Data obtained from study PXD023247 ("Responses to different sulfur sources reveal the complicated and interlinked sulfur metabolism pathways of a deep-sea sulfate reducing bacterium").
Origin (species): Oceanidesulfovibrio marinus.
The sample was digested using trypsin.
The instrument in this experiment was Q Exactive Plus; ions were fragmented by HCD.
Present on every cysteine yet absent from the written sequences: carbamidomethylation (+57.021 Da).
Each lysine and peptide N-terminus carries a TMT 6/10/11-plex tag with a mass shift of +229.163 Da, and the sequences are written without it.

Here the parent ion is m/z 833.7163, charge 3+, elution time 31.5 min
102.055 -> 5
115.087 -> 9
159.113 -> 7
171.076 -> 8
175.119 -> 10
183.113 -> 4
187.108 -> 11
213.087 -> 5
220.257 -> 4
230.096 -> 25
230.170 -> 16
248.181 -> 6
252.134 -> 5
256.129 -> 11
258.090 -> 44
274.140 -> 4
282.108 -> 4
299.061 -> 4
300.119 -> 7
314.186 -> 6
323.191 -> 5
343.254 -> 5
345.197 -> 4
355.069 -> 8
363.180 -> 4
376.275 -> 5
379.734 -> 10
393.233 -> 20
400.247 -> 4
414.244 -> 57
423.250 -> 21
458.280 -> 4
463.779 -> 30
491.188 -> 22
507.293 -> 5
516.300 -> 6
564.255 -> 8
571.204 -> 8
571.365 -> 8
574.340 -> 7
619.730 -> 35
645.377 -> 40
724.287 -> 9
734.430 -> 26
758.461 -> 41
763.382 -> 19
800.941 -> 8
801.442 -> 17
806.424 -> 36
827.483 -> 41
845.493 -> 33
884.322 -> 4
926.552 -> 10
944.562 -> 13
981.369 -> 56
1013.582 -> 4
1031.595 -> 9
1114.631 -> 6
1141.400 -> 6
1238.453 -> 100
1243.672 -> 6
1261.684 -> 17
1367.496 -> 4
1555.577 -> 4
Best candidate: IGSSAISVSTEPCPCCGGSGMR
How sure: 99%
Other contenders: none close
Molecular formula: C96[13C]4H168N29[15N]O36S4 | Intensity explained: 64% | Bonds covered: 16 of 21 | Order taken from the database: G2-S4, G17-S19, G20-M21
Fragment assignments:
m/z 175.119: y1
m/z 363.180: y3
m/z 564.255: y6
m/z 724.287: y7
m/z 884.322: y8
m/z 981.369: y9
m/z 491.188: y9++
m/z 1141.400: y10
m/z 571.204: y10++
m/z 1238.453: y11
m/z 619.730: y11++
m/z 1367.496: y12
m/z 1555.577: y14
m/z 343.254: b1
m/z 574.340: b4
m/z 645.377: b5
m/z 758.461: b6
m/z 845.493: b7
m/z 944.562: b8
m/z 1031.595: b9
m/z 1261.684: b11
m/z 827.483: b7-H2O
m/z 926.552: b8-H2O
m/z 1013.582: b9-H2O
m/z 1114.631: b10-H2O
m/z 1243.672: b11-H2O
m/z 159.113: internal SV-CO
m/z 187.108: internal SV
m/z 230.096: internal PC-CO
m/z 256.129: internal SVS-H2O
m/z 258.090: internal PC
m/z 274.140: internal SVS
m/z 102.055: Imm-E
m/z 230.170: whole tag